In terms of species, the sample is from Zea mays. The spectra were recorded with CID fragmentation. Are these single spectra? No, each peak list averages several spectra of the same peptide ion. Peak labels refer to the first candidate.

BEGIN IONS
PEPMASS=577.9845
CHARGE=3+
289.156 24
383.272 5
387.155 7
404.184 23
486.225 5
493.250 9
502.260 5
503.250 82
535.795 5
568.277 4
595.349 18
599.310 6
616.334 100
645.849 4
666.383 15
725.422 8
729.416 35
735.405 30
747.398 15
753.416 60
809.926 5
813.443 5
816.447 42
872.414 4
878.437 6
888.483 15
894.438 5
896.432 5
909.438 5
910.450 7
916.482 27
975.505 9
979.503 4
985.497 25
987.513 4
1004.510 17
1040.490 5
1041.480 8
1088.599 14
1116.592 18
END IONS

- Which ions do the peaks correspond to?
    289.156 y2
  383.272 b3
  387.155 y3-NH3
  404.184 y3
  486.225 y4-NH3
  493.250 b9-H2O²⁺
  502.260 b9²⁺
  503.250 y4
  595.349 b5
  599.310 y5-NH3
  616.334 y5
  666.383 b6
  725.422 a7
  729.416 y6
  735.405 b7-H2O
  753.416 b7
  809.926 y14²⁺
  816.447 y7
  888.483 a8
  916.482 b8
  979.503 y8
  985.497 b9-H2O
  1088.599 a10
  1116.592 b10

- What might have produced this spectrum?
  ILRPDASYSLLVDNR
Match probability: 99%